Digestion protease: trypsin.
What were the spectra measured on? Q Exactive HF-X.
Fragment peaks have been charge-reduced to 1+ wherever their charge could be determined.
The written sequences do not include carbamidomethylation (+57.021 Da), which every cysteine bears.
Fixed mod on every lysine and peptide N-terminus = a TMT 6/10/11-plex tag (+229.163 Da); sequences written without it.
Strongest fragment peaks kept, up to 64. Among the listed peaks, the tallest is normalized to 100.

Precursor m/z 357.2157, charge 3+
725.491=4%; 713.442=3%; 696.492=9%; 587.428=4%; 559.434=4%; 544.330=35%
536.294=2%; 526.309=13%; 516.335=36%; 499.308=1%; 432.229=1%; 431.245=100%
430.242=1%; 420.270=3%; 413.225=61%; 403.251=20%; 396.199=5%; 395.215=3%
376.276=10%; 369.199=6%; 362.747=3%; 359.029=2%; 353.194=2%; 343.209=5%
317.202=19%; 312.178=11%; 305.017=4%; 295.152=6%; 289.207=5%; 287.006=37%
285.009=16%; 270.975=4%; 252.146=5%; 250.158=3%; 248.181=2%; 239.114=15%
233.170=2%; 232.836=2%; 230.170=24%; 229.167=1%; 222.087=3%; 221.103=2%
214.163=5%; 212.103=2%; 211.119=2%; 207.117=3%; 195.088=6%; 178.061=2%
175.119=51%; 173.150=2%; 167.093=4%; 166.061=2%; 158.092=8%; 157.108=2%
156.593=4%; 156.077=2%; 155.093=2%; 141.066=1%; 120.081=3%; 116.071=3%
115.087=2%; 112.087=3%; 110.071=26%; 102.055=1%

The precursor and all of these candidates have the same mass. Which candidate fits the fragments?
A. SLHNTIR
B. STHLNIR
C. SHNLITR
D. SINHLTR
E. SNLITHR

SNLITHR, candidate E. Matched fragment ions of the b and y series: 3 for A, 2 for B, 2 for C, 4 for D and 9 for E.

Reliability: 0.95
Ions assigned:
ion	m/z
y1	175.119
y2	312.178
y2^2	156.593
y3	413.225
y3^2	207.117
y4	526.309
b1	317.202
b2	431.245
b3	544.330
y1-18	157.108
y1-17	158.092
y2-17	295.152
y3-18	395.215
y3-17	396.199
a1	289.207
a2	403.251
a3	516.335
internal-TH-28	211.119
internal-TH-18	221.103
internal-TH	239.114
immonium H	110.071
immonium R-17	112.087
intact tag	230.170